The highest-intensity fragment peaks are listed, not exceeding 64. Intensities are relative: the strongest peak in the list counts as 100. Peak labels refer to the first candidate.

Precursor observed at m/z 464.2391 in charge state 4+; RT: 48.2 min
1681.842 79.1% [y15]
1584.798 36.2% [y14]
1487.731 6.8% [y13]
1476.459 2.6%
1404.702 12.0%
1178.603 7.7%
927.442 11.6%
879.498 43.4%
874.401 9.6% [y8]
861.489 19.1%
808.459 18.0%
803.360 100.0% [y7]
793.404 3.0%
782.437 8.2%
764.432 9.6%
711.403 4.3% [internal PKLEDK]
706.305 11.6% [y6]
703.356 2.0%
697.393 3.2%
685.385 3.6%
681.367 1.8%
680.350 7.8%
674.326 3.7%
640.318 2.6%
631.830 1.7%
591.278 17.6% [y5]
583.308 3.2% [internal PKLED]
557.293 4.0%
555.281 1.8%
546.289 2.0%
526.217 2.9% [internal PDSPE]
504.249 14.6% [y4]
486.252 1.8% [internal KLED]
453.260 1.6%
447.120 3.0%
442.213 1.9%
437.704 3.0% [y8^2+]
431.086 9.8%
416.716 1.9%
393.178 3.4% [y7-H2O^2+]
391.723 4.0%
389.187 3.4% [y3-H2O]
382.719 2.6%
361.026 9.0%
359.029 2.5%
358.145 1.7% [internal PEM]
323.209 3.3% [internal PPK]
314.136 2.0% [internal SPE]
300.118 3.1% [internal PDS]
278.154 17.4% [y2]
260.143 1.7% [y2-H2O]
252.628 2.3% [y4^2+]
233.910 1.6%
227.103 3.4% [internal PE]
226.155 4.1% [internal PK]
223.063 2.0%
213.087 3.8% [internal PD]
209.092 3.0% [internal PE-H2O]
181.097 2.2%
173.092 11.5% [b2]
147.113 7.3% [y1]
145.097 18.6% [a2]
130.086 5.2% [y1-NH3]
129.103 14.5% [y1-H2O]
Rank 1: ATPPKLEDKAPDSPEMK (near certain, 99%)
Calculated mass: 1852.9241 Da
Precursor mass error: +1.7 ppm
Matched intensity: 65%
Bonds covered: 10 of 16
Precursor neutral mass: 1852.927 Da
Order not shown by the fragments: A1-T2, K5-K9, P14-E15

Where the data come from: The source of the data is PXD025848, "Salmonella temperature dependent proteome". Taxonomy: Salmonella enterica subsp. enterica serovar Typhimurium str. 14028S. Conditions of this sample: strain: 14028s (NCTC 12023); genotype: wild type; material: whole cell lysate; treatment: growth temperature 20 °C; medium: LB medium. The sample was digested using trypsin. The spectra were recorded on Q Exactive.